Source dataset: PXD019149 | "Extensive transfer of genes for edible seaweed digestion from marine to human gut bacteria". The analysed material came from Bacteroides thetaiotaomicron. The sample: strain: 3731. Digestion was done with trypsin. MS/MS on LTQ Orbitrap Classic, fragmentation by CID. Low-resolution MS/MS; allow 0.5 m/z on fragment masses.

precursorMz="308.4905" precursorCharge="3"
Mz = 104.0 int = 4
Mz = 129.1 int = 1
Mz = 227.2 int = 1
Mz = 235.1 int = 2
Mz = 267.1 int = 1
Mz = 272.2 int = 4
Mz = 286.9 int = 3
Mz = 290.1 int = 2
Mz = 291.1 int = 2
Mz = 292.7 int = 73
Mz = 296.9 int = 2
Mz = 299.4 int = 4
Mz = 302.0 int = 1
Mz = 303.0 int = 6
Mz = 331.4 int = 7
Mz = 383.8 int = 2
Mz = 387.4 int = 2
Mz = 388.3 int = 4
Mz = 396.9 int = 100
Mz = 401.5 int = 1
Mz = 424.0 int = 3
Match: MMNFKPR
Probability: 75%
Fragment annotation:
Mz = 104.0 int = 4 label = unknown
Mz = 129.1 int = 1 label = unknown
Mz = 227.2 int = 1 label = unknown
Mz = 235.1 int = 2 label = unknown
Mz = 267.1 int = 1 label = unknown
Mz = 272.2 int = 4 label = y2+
Mz = 286.9 int = 3 label = unknown
Mz = 290.1 int = 2 label = unknown
Mz = 291.1 int = 2 label = unknown
Mz = 292.7 int = 73 label = unknown
Mz = 296.9 int = 2 label = unknown
Mz = 299.4 int = 4 label = unknown
Mz = 302.0 int = 1 label = unknown
Mz = 303.0 int = 6 label = unknown
Mz = 331.4 int = 7 label = y5++
Mz = 383.8 int = 2 label = unknown
Mz = 387.4 int = 2 label = unknown
Mz = 388.3 int = 4 label = unknown
Mz = 396.9 int = 100 label = y6++
Mz = 401.5 int = 1 label = unknown
Mz = 424.0 int = 3 label = unknown